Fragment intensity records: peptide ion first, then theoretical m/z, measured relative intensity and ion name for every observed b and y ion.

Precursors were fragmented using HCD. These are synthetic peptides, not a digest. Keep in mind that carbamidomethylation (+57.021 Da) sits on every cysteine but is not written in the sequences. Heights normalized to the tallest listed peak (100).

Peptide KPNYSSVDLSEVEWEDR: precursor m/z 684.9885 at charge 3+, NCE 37
175.119 100 y1
226.155 7 b2
290.146 39 y2
419.188 22 y3
446.214 4 b8(2+)
503.261 9 b4
590.293 7 b5
605.268 62 y4
677.325 21 b6
734.310 53 y5
776.394 17 b7
833.379 43 y6
891.421 56 b8
962.421 16 y7
1004.505 4 b9
1049.453 20 y8
1220.579 5 b11

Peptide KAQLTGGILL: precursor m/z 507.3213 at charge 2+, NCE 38
132.102 87 y1
200.139 8 b2
245.186 48 y2
328.198 13 b3
441.282 16 b4
542.330 12 b5
656.373 96 b7
769.457 100 b8
882.541 11 b9

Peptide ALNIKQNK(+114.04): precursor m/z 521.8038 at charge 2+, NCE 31
185.128 62 b2
261.156 40 y1
299.171 68 b3
372.722 18 y5(2+)
375.199 22 y2
412.255 9 b4
429.743 17 y6(2+)
486.285 9 y7(2+)
503.257 9 y3
631.352 87 y4
668.409 9 b6
744.436 56 y5
782.452 15 b7
858.479 100 y6

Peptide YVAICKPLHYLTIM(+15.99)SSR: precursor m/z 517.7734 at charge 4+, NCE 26
175.119 6 y1
248.613 7 y4(2+)
262.151 3 y2
263.139 34 b2
305.155 4 y5(2+)
334.176 12 b3
349.183 35 y3
412.221 2 y7(2+)
415.886 3 b10(3+)
447.260 3 b4
453.581 2 b11(3+)
487.264 4 b12(3+)
487.934 1 y12(3+)
493.752 3 y8(2+)
496.218 53 y4
541.278 10 y13(3+)
541.794 6 b9(2+)
562.282 3 y9(2+)
578.973 8 y14(3+)
602.652 100 y15(3+)
602.981 93 b15(3+)
609.302 10 y5
618.824 1 y10(2+)
623.326 8 b10(2+)
635.674 22 y16(3+)
667.350 11 y11(2+)
679.868 6 b11(2+)
710.350 19 y6
730.392 25 b12(2+)
731.398 17 y12(2+)
786.934 4 b13(2+)
811.413 20 y13(2+)
823.434 8 y7
986.498 4 y8
1082.582 1 b9

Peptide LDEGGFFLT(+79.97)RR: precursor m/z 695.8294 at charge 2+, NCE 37
175.119 100 y1
229.118 74 b2
358.161 7 b3
472.204 5 b5
581.774 9 y9(2+)
619.272 7 b6
1162.541 40 y9

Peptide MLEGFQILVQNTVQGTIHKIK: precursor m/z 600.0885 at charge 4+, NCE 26
147.113 3 y1
245.132 6 b2
260.197 2 y2
374.174 2 b3
388.292 2 y3
431.196 3 b4
456.265 3 y12(3+)
462.785 2 y8(2+)
489.288 7 y13(3+)
512.319 4 y9(2+)
525.351 2 y4
526.982 3 y14(3+)
562.843 6 y10(2+)
564.677 2 y15(3+)
578.264 7 b5
619.864 32 y11(2+)
675.393 29 y18(3+)
683.894 51 y12(2+)
706.323 32 b6
733.428 100 y13(2+)
789.970 49 y14(2+)
796.504 5 y7
819.407 35 b7
846.512 22 y15(2+)
910.541 3 y16(2+)
924.562 5 y8
932.491 12 b8
1012.586 2 y18(2+)
1023.631 2 y9
1238.722 2 y11

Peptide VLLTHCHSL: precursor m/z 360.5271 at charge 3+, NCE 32
110.071 100 H immonium
132.102 53 y1
213.160 7 b2
219.134 40 y2
327.145 40 y5(2+)
356.193 41 y3
377.669 54 y6(2+)
434.211 13 y7(2+)
516.224 47 y4
653.282 34 y5
754.330 64 y6
867.414 9 y7